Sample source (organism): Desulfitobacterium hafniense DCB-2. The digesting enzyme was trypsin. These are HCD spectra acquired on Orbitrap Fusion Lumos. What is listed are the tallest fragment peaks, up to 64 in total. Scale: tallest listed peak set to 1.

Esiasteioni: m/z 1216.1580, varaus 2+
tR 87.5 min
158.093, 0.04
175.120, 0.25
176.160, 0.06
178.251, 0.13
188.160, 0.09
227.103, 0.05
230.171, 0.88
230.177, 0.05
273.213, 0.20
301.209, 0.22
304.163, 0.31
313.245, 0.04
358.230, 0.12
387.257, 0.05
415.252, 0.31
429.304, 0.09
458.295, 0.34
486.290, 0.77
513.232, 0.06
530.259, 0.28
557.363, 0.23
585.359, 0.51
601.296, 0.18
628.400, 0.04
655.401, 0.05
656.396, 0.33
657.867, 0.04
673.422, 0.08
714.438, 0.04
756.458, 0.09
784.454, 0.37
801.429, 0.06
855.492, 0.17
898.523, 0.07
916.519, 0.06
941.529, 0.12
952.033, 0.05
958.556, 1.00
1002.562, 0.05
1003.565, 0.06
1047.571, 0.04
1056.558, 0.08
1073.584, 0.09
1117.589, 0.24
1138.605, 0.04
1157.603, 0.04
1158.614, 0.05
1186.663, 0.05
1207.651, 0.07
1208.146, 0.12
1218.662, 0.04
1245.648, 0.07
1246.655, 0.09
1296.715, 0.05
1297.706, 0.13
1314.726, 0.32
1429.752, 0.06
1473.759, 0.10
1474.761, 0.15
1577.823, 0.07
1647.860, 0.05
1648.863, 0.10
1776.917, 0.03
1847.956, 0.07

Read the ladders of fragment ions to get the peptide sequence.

Neutral mass 2430.301 Da (precursor m/z 1216.1580, 2+).

y series (read from the C-terminus; start 19.018, water plus a proton):
y1 175.120: +156.102 = R
y2 304.163: +129.043 = E
y4 530.259: +226.096 = perhaps E + P (order unknown)
y5 601.296: +71.037 = A
y6 958.556: +357.260 = K(+229.16)
y7 1073.584: +115.028 = D
y8 1186.663: +113.079 = L/I
y9 1314.726: +128.063 = Q
y10 1429.752: +115.026 = D
y12 1647.860: +218.108 = perhaps A + F (order unknown)
The gap from the last y ion to the whole peptide (MH+) is 783.45, which corresponds to residues not identified by this step

Starting from a proton (1.007), the b series reads from the N-terminus:
b1 301.209: +300.202 = A with the terminal +229.16
b2 358.230: +57.021 = G
b3 415.252: +57.022 = G
b4 486.290: +71.038 = A
b5 585.359: +99.069 = V
b6 656.396: +71.037 = A
b7 784.454: +128.058 = Q
b8 855.492: +71.038 = A
b9 1002.562: +147.070 = F
b10 1117.589: +115.027 = D
b11 1245.648: +128.059 = Q
b13 1473.759: +228.111 = perhaps D + L/I, or E + V, or M + P (order unknown)

That gives (+229.16)-AGGAVAQAFDQLDK(+229.16)A[gap 226.096]ER; these steps do not settle the rest. Read L as L or I.

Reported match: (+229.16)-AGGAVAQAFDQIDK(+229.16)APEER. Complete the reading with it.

226.096 = PE (calculated 226.095)
The whole peptide comes to 2430.291 Da, against 2430.301 measured.

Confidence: 0.99
Explained peaks:
mz,ion
158.093,y1-NH3
175.120,y1
227.103,int(PE)
230.171,whole tag
273.213,a1
301.209,b1
304.163,y2
358.230,b2
387.257,a3
415.252,b3
429.304,int(K(+229.16)A)
458.295,a4
486.290,b4
513.232,y4-NH3
530.259,y4
557.363,a5
585.359,b5
601.296,y5
628.400,a6
655.401,int(K(+229.16)APE)
656.396,b6
657.867,y9²⁺
714.438,int(QIDK(+229.16))
756.458,a7
784.454,b7
855.492,b8
941.529,y6-NH3
958.556,y6
1002.562,b9
1003.565,b9 M+1
1056.558,y7-NH3
1073.584,y7
1117.589,b10
1186.663,y8
1207.651,precursor-NH3²⁺
1208.146,precursor-NH3²⁺ M+1
1245.648,b11
1246.655,b11 M+1
1296.715,y9-H2O
1297.706,y9-NH3
1314.726,y9
1429.752,y10
1473.759,b13
1474.761,b13 M+1
1647.860,y12
1648.863,y12 M+1